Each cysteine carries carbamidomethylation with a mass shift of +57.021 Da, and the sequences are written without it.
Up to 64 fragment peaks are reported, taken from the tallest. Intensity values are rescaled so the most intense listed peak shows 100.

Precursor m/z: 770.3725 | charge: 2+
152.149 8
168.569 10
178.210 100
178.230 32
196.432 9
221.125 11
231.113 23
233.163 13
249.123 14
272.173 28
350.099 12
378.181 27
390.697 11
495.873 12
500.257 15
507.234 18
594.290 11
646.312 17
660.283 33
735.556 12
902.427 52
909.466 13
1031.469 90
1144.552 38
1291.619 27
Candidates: {"FTFIEK(gg)CNNPR": "very strong"}
Share of listed intensity explained: 62%
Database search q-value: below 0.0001
Stretches of unproven order: F1-T2, P10-R11
Fragment matches:
mz,ion
272.173,y2
500.257,y4
660.283,y5
902.427,y6
1031.469,y7
1144.552,y8
1291.619,y9
646.312,y9 2+
249.123,b2
507.234,y7-H2O 2+
231.113,b2-H2O
378.181,b3-H2O
221.125,a2

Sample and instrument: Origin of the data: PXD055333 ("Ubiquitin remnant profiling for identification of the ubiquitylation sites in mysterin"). The sample is from Homo sapiens. Conditions of this sample: strain: HEK293T; material: cells; genotype: mysterin RZ finger mutant (H4509A) overexpression; extract: K-ε-GG ubiquitin remnant peptide enrichment. Proteolysis was carried out with trypsin. How were the spectra acquired? On Orbitrap Fusion Lumos, using HCD.